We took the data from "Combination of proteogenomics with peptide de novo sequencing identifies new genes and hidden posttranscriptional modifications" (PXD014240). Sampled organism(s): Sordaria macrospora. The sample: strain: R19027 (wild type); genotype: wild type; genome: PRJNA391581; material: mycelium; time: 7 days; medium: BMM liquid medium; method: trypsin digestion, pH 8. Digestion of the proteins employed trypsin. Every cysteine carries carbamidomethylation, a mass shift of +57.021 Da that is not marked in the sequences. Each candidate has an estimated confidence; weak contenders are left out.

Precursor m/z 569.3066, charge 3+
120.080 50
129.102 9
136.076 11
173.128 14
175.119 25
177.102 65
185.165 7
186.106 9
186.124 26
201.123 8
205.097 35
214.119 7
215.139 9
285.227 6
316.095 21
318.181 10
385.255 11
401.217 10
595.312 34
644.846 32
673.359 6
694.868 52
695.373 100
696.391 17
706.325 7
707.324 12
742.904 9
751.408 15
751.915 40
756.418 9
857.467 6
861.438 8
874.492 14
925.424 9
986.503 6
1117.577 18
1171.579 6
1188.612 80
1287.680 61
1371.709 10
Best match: GFLTVANETMTRPIR
Chance of being right: 0.99
Modifications: none; Calculated mass: 1704.8981 Da; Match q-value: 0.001; Precursor neutral mass: 1704.898 Da; Order taken from the database: G1-F2, N7-E8, T9-R12, P13-I14
Labelled peaks: 120.080 (F immonium) | 173.128 (internal TV-CO) | 175.119 (y1) | 177.102 (a2) | 201.123 (internal TV) | 205.097 (b2) | 215.139 (internal LT) | 318.181 (b3) | 385.255 (y3) | 401.217 (b4-H2O) | 694.868 (y12++) | 742.904 (y13-NH3++) | 751.408 (y13++) | 756.418 (y6-NH3) | 857.467 (y7-NH3) | 874.492 (y7) | 986.503 (y8-NH3) | 1117.577 (y9) | 1171.579 (y10-NH3) | 1188.612 (y10) | 1287.680 (y11) | 1371.709 (y12-NH3)